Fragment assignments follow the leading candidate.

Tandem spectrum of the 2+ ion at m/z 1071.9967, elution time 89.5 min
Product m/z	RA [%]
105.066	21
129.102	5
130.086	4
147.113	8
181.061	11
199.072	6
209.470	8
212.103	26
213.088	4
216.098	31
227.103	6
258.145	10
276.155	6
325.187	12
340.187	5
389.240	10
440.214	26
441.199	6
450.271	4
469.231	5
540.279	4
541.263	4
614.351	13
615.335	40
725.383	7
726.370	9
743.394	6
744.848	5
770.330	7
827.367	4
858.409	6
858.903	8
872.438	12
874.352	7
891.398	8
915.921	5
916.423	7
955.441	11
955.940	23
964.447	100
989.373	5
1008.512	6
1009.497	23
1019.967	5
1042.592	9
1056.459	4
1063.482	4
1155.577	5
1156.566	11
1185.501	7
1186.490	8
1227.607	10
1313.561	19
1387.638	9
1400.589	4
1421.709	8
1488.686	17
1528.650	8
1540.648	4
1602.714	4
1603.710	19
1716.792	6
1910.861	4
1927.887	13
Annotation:
147.113,y1 +K
276.155,y2 +Q[+0.9840]
389.240,y3 +L
615.335,y5 +PE
743.394,y6 +Q
872.438,y7 +E
1009.497,y8 +H
1156.566,y9 +F
1227.607,y10 +A
1387.638,y11 +C[+57.0215]
1488.686,y12 +T
744.848,y12(2+)
1603.710,y13 +D
1716.792,y14 +L
858.903,y14(2+)
915.921,y15(2+) +N
1927.887,y16 +P
964.447,y16(2+)
216.098,b2 +SQ
540.279,b5 +PNL
1400.589,b12
1528.650,b13 +Q
129.102,y1-H2O
130.086,y1-NH3
258.145,y2-H2O
725.383,y6-H2O
726.370,y6-NH3
1910.861,y16-NH3
955.441,y16-H2O(2+)
955.940,y16-NH3(2+)
1019.967,y17-NH3(2+)
199.072,b2-NH3
1063.482,precursor-NH3(2+)
212.103,int. PN
227.103,int. PE
325.187,int. PNL
340.187,int. PEL
440.214,int. PNLD
469.231,int. PELQ[+0.9840]
541.263,int. PNLDT
916.423,y15(2+)+i
Best match: SQPNLDTC[+57.0215]AFHEQPELQ[+0.9840]K
Probability correct: 99%
Elemental formula: C91H139N25O33S
Error: +4.7 ppm
Explained intensity: 75%
Backbone bonds with an ion: 15 of 17
Order not shown by the fragments: S1-Q2, P14-E15

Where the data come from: The sample originates from Homo sapiens. Recorded for this sample: material: stimulated saliva; extract: LysC and trypsin digest; method: nano-LC C18 reversed phase, Q Exactive HF, top12 DDA HCD. Proteins were cut into peptides with trypsin. Fragmentation = HCD.